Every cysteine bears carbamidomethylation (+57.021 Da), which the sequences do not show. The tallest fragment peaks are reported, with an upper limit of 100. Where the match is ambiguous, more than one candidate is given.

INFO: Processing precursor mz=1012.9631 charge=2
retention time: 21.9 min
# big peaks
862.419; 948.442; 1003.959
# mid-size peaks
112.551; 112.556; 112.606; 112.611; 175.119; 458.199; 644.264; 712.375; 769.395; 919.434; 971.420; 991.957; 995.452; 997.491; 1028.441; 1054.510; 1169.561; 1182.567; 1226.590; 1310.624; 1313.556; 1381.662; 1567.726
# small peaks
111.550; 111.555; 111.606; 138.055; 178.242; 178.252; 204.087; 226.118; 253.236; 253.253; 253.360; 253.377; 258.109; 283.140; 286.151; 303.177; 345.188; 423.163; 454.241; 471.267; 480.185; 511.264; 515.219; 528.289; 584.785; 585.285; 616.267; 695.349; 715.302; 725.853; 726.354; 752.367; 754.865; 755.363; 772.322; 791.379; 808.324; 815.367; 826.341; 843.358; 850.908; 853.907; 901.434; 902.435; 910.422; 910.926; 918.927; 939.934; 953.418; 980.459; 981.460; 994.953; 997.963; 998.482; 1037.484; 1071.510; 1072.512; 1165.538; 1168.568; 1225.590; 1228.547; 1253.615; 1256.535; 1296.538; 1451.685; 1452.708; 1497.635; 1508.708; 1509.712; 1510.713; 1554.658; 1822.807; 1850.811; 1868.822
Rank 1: Q(deam)GDRGEAGAQGPMGPSGPAGAR
ID confidence: firm
Molecular formula: C80H129N29O31S
Error: -0.7 ppm
Bonds covered: 16 of 21
Protein: Collagen alpha-1(II) chain (COL2A1, P02458)
Location: 1085-1106
Observed mass: 2023.912 Da
Stretches of unproven order: G2-D3, P12-M13, P15-S16, P18-A19, G20-A21
Peak annotations: 175.119 is y1, 226.118 is GPA internal, 258.109 is GEA internal, 283.140 is QGP internal, 286.151 is y3-NH3, 303.177 is y3, 454.241 is y5-NH3, 458.199 is b4, 471.267 is y5, 511.264 is y6-NH3, 515.219 is b5, 528.289 is y6, 616.267 is a6, 644.264 is b6, 695.349 is y8-NH3, 712.375 is y8, 715.302 is b7, 752.367 is y9-NH3, 769.395 is y9, 772.322 is b8, 815.367 is a9, 843.358 is b9, 853.907 is y19-NH3^2, 862.419 is y19^2, 910.926 is y20-H2O^2, 939.934 is y21-NH3^2, 948.442 is y21^2, 971.420 is b10, 980.459 is y11-NH3, 981.460 is y11-NH3 13C, 997.491 is y11, 1003.959 is prec-H2O^2, 1028.441 is b11, 1037.484 is y12-NH3, 1054.510 is y12, 1165.538 is y13-NH3, 1182.567 is y13, 1253.615 is y14, 1256.535 is b13, 1296.538 is b14-NH3, 1310.624 is y15, 1313.556 is b14, 1381.662 is y16, 1497.635 is b16, 1510.713 is y17, 1554.658 is b17, 1567.726 is y18, 1822.807 is a21, 1850.811 is b21

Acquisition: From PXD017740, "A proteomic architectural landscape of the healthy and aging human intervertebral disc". The sample comes from Homo sapiens. Sample details: material: intervertebral disc; extract: 4M guanidine hydrochloride extract, tryptic peptides; fraction: high pH reversed-phase fraction 2. Digest: trypsin. MS/MS on Orbitrap Fusion Lumos, fragmentation by HCD.